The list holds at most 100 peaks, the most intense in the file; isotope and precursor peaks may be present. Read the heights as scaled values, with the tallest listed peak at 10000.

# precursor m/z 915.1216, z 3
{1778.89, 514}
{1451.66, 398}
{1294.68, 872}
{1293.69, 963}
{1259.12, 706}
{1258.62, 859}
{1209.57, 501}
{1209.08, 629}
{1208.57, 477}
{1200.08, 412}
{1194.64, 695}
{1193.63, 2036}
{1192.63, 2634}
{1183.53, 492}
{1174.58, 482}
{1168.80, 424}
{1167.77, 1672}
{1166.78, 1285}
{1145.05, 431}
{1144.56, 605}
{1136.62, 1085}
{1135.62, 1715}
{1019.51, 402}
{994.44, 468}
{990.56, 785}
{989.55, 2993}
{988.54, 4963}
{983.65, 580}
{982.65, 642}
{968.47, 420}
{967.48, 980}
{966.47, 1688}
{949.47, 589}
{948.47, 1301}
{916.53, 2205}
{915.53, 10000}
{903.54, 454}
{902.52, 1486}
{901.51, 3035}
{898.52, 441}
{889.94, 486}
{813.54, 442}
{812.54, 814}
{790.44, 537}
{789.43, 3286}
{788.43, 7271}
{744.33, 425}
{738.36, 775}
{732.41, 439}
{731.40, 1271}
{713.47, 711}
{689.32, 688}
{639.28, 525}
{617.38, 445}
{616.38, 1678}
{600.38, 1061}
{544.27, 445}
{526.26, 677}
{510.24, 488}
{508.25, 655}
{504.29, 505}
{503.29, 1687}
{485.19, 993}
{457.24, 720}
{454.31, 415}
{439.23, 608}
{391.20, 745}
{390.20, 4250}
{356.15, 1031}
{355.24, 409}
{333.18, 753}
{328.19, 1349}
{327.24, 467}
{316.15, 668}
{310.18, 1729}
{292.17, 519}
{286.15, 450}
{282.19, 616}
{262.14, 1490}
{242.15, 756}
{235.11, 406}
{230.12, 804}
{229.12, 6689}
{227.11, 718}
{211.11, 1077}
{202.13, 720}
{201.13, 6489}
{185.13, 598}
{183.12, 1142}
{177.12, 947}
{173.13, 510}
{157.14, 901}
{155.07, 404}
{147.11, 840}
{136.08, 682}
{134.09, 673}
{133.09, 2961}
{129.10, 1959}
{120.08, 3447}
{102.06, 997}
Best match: EVVESYKMPEEETGFSLGDLLGADK 99%
Modifications: none
Calculated monoisotopic mass: 2742.2946 Da
Matched intensity: 69%
Cleavages seen: 18 of 24
Protein match: 30S ribosomal protein S1 (rpfA, A0A1D2LUN4)
Position in protein: 361-385
Neutral mass: 2742.343 Da
Annotation:
y1	147.11
y2	262.14
y3	333.18
y4	390.20
y5	503.29
y6	616.38
y7	731.40
y8	788.43
y9	901.51
y10	988.54
y11	1135.62
y12	1192.63
y13	1293.69
y22++	1208.57
b2	229.12
b3	328.19
b4	457.24
b5	544.27
b8	966.47
y1-H2O	129.10
y3-NH3	316.15
b2-H2O	211.11
b3-H2O	310.18
b4-H2O	439.23
b5-H2O	526.26
b6-H2O	689.32
b8-H2O	948.47
a1	102.06
a2	201.13
int PE	227.11
int FS	235.11
int LGA	242.15
int LGD	286.15
int YK	292.17
int LLGA	355.24
int PEE	356.15
int PEEE	485.19
int ESYK	508.25
int SYKM	510.24
Imm-F	120.08
Imm-Y	136.08
a2 13C	202.13
b2 13C	230.12
y4 13C	391.20
y5 13C	504.29
y6 13C	617.38
y7 13C	732.41
y8 13C	789.43
y9 13C	902.52
b8-H2O 13C	949.47
b8 13C	967.48
b8 13C2	968.47
y10 13C	989.55
y11 13C	1136.62
y12 13C	1193.63
y12 13C2	1194.64
y22++ 13C	1209.08
y13 13C	1294.68

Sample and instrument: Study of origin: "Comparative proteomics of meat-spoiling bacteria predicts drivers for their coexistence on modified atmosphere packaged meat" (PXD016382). Recorded for this sample: material: bacterial cells; medium: meat simulation medium; time: exponential growth phase. Digestion enzyme: trypsin. Recorded with HCD fragmentation (instrument: Q Exactive HF-X).